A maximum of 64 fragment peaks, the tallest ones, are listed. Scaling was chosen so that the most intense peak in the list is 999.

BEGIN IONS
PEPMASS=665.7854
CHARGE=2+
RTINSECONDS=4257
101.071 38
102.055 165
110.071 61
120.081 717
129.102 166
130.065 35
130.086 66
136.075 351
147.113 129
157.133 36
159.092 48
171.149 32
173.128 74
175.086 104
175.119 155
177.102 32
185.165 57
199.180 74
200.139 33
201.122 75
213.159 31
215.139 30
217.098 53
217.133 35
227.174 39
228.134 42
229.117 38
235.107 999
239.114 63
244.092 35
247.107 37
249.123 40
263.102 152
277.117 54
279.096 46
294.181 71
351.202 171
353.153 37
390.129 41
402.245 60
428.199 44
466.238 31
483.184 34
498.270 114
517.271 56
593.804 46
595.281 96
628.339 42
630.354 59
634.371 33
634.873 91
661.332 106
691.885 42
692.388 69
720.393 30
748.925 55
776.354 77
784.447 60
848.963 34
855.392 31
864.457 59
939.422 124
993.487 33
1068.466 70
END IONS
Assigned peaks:
  147.113 y1
  294.181 y2
  351.202 y3
  498.270 y4
  661.332 y5
  776.354 y6
  939.422 y7
  1068.466 y8
  263.102 b2
  129.102 y1-H2O
  130.086 y1-NH3
  235.107 a2
  249.123 internal FE-CO
  277.117 internal FE
  279.096 internal YD
  483.184 internal DYFG
  102.055 imm. E
  120.081 imm. F
  136.075 imm. Y
Sequence: DFEYDYFGFK
Certainty: 99%
Modifications: none; Formula: C66H79N11O19; Precursor error: +0.7 ppm; Share of listed intensity explained: 61%; Backbone bonds with an ion: 8 of 9; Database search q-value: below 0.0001; Species: Phaeodactylum tricornutum; Order not fixed by the main ion series: D1-F2

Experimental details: The sample was sourced from Phaeodactylum tricornutum. Cleaved with trypsin. Instrument = Q Exactive Plus.